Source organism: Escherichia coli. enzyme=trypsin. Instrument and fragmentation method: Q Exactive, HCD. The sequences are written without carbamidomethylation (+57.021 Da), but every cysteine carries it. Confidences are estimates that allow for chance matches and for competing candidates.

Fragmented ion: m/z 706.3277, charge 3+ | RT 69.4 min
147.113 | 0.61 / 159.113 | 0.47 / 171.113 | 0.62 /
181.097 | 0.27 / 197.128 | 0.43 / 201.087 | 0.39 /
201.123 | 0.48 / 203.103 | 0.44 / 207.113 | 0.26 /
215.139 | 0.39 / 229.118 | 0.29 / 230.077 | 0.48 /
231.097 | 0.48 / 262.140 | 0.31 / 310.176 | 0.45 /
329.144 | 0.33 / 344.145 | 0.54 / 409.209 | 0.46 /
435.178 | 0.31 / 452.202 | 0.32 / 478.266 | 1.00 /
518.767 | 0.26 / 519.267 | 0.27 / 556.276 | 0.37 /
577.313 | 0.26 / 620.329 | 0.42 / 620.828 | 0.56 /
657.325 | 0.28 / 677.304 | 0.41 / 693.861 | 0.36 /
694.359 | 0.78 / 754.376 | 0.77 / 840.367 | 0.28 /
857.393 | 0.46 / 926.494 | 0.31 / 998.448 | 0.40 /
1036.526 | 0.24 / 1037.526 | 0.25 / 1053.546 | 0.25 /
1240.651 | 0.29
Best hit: QWHLEYYVDEPTFFDK [almost certain, 99%]
Modified residues: none
Share of listed intensity explained: 33%
Backbone bonds with an ion: 9 of 15
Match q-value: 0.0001
Protein: Protease 4 (sppA, P08395)
Precursor neutral mass: 2115.961 Da
Labelled peaks: 147.113 is y1, 262.140 is y2, 344.145 is int VDE, 409.209 is y3, 435.178 is b3-NH3, 452.202 is b3, 556.276 is y4, 657.325 is y5, 677.304 is b5-NH3, 754.376 is y6, 840.367 is b6-NH3, 857.393 is b6, 998.448 is y8